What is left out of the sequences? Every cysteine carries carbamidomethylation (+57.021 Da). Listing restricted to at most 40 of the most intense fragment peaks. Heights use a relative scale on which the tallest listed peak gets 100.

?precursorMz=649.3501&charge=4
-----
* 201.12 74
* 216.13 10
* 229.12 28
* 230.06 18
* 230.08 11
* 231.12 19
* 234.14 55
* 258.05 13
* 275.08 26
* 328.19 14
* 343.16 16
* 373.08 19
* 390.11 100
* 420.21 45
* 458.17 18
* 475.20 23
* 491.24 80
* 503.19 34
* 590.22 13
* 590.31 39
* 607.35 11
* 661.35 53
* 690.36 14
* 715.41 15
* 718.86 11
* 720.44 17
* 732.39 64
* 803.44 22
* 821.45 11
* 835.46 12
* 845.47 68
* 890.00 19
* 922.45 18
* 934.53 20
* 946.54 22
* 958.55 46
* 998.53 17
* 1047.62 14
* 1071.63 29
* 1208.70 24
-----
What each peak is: 234.14 (y2 +SK), 420.21 (y4 +GE), 491.24 (y5 +A), 590.31 (y6 +V), 661.35 (y7 +A), 732.39 (y8 +A), 845.47 (y9 +L), 958.55 (y10 +I), 1071.63 (y11 +L), 1208.70 (y12 +H), 890.00 (y17^2), 946.54 (y18^2 +L), 201.12 (b2 +SI), 475.20 (b4 +CN), 590.22 (b5 +D), 216.13 (y2-H2O), 458.17 (b4-NH3), 229.12 (int DI), 230.08 (int ND), 275.08 (int CN), 328.19 (int LDV), 343.16 (int NDI), 390.11 (int CND), 503.19 (int ICND)
Potential peptides:
1) SICNDILDVLDKHLILAAVAGESK - 0.99
Mods: only the fixed ones | Formula: C113H192N30O37S | Monoisotopic mass: 2593.3785 Da | Explained intensity: 78% | Protein: 14-3-3 protein epsilon (LOC127364314, A0A8C4E4C8) | Observed mass: 2593.371 Da

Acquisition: Biological source: Dicentrarchus labrax. Sample conditions: material: liver; time: 85 days of feeding. The sample was digested using trypsin. Instrument for these spectra: Q Exactive.